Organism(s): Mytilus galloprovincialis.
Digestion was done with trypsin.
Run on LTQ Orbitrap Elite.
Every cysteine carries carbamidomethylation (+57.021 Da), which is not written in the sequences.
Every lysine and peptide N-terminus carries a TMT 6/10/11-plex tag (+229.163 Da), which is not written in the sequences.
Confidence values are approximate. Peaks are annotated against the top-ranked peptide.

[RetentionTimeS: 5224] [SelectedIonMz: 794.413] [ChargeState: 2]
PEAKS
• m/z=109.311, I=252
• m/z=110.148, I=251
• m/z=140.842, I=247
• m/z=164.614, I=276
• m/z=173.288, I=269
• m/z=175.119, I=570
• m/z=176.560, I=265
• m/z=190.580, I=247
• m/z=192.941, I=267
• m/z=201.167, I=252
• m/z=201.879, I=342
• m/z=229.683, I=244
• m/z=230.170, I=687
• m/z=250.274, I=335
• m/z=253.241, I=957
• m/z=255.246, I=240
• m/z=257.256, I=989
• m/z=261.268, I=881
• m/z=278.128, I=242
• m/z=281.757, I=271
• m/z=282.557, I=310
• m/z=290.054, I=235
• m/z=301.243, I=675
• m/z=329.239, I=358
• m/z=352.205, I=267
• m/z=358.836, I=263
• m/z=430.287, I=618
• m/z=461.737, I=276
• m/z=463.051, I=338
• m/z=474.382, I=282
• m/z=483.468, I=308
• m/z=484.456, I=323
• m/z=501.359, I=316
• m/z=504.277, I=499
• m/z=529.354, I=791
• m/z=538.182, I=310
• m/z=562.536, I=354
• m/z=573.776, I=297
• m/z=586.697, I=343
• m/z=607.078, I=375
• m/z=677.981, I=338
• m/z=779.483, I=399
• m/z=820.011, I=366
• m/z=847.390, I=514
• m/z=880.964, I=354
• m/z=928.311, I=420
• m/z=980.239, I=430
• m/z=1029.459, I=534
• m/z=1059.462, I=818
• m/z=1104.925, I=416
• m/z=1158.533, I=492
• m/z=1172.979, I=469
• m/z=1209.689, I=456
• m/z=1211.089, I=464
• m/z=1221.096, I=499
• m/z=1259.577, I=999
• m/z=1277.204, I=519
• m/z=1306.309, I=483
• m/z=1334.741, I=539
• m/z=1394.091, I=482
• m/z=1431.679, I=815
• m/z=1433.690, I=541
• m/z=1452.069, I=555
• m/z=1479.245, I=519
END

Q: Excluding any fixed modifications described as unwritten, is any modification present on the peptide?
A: Nope.

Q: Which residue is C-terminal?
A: Arginine (R)

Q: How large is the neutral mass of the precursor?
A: 1586.811 Da [(m/z − 1.00728) × 2].

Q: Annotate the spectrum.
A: 175.12 y1 +R, 504.28 y4 +ESI, 847.39 y7 +NND, 1059.46 y9 +PD, 1158.53 y10 +V, 1259.58 y11 +T, 329.24 b1 +V, 430.29 b2 +T, 529.35 b3 +V, 301.24 a1, 501.36 a3, 230.17 whole tag

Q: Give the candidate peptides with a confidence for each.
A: VTVPDNNDESIR (99%)